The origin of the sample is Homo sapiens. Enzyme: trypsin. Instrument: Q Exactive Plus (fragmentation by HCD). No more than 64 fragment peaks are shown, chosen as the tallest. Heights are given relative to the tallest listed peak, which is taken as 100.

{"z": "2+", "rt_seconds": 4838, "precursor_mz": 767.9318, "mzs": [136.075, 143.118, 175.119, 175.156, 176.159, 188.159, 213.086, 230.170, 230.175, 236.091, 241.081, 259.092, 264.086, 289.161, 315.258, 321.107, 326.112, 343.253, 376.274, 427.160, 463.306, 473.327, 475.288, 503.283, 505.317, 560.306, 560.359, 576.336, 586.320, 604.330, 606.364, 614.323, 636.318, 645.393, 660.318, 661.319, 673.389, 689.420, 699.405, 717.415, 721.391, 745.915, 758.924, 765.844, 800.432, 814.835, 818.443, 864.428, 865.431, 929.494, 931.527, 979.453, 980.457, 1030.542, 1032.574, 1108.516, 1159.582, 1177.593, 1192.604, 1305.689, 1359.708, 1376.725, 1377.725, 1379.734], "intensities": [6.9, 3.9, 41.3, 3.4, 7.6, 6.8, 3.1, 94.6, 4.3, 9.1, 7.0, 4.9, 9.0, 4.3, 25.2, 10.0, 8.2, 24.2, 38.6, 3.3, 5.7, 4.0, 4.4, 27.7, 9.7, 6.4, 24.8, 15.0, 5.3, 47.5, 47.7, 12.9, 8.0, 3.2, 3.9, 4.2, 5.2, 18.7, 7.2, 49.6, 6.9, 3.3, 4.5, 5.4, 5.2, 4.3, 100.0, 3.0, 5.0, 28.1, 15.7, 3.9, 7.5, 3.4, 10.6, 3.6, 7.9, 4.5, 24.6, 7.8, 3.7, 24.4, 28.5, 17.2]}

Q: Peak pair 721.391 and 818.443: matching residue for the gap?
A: Delta = 97.052; match: proline (P) (residue mass 97.053).

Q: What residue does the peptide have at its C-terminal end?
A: K, that is, lysine.

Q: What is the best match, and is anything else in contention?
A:
#1 (+229.16)-IC(+57.02)TLPDTEK(+229.16) [0.99]

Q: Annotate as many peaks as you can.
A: 213.086 int(PD), 230.170 intact tag, 315.258 a1, 343.253 b1, 376.274 y1, 475.288 a2, 503.283 b2, 505.317 y2, 576.336 a3, 586.320 b3-H2O, 604.330 b3, 606.364 y3, 689.420 a4, 699.405 b4-H2O, 717.415 b4, 721.391 y4, 758.924 parent-H2O 2+, 800.432 y5-H2O, 818.443 y5, 929.494 b6, 931.527 y6, 1030.542 b7, 1032.574 y7, 1159.582 b8, 1192.604 y8

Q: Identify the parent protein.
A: Albumin (ALB, P02769, Bos taurus), residues 536 to 544.

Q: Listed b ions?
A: b1, b2, b3, b4, b6, b7 and b8.

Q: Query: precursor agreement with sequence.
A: From the calculated m/z, 767.9312, an error of +0.8 ppm follows.

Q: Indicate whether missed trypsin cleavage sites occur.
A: No missed sites.